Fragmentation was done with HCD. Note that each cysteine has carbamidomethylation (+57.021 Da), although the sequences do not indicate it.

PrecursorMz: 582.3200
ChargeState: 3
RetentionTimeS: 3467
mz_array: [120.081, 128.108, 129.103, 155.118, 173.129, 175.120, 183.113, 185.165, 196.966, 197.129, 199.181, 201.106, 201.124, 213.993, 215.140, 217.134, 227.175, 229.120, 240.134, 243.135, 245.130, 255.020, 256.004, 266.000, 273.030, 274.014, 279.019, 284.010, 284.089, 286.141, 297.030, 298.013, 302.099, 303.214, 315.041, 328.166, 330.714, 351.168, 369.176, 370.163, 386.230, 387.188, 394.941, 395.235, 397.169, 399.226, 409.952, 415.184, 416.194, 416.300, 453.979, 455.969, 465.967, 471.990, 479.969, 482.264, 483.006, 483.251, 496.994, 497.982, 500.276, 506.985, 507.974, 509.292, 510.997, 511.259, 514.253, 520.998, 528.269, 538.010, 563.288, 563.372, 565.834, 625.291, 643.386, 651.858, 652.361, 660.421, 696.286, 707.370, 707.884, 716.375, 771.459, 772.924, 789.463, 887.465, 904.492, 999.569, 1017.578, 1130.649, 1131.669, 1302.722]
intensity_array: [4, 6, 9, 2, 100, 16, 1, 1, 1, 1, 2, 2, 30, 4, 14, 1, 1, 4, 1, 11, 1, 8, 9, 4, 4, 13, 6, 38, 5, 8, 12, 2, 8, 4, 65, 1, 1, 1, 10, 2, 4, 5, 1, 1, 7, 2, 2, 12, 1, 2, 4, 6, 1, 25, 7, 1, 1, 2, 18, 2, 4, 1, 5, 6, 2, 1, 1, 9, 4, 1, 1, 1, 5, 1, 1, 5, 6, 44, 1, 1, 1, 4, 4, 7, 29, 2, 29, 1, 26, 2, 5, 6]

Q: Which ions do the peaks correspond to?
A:
120.08	imm. F
173.13	a2
175.12	y1
183.11	b2-H2O
199.18	IL-CO internal
201.12	b2
215.14	LE-CO internal
217.13	PF-CO internal
227.18	IL internal
229.12	DI internal
243.14	LE internal
245.13	PF internal
284.09	EGD-H2O internal
286.14	GDI internal
302.10	EGD internal
303.21	y2
330.71	y5(2+)
386.23	y6-H2O(2+)
395.24	y6(2+)
399.23	VLEG internal
415.18	LEGD internal
416.30	y3
482.26	b5-H2O
500.28	b5
509.29	y8(2+)
563.37	y4
565.83	y9(2+)
651.86	y11(2+)
652.36	y11(2+) M+1
660.42	y5
707.37	y12-H2O(2+)
716.38	y12(2+)
771.46	y6-H2O
772.92	y13(2+)
789.46	y6
887.47	y7-NH3
904.49	y7
999.57	y8-H2O
1017.58	y8
1302.72	y11

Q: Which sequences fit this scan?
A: {"TVLEGDILDEPFLKR": 0.99}

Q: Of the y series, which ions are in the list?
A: y1, y2, y3, y4, y5, y6, y7, y8, y9, y11, y12 and y13.